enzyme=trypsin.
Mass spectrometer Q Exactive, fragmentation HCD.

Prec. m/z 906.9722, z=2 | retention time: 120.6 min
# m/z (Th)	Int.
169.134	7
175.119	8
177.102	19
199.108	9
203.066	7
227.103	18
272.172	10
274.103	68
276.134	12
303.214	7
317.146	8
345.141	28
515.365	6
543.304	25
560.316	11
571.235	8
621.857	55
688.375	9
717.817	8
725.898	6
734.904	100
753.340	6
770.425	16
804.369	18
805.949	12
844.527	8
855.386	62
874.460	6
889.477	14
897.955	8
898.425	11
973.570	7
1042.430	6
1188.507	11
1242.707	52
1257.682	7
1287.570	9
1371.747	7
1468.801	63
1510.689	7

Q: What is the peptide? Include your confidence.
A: SDAAPEPTAESLEVIRK (prob. 99%)

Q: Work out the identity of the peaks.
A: internal PT 199.108, b2 203.066, internal PE 227.103, b3 274.103, y2 303.214, a4 317.146, b4 345.141, y4 515.365, b6 571.235, y11++ 621.857, y13-H2O++ 725.898, y13++ 734.904, y14++ 770.425, y15++ 805.949, y7 844.527, y8 973.570, y11 1242.707, y12 1371.747, y13 1468.801

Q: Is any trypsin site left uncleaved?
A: It contains 1, located after R16.

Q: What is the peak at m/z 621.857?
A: At m/z 621.857: y11++, corresponding to the last 11 residues (PTAESLEVIRK), charge 2+.

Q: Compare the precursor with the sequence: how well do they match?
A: Compared with the calculated m/z (906.9705), the error amounts to +1.8 ppm.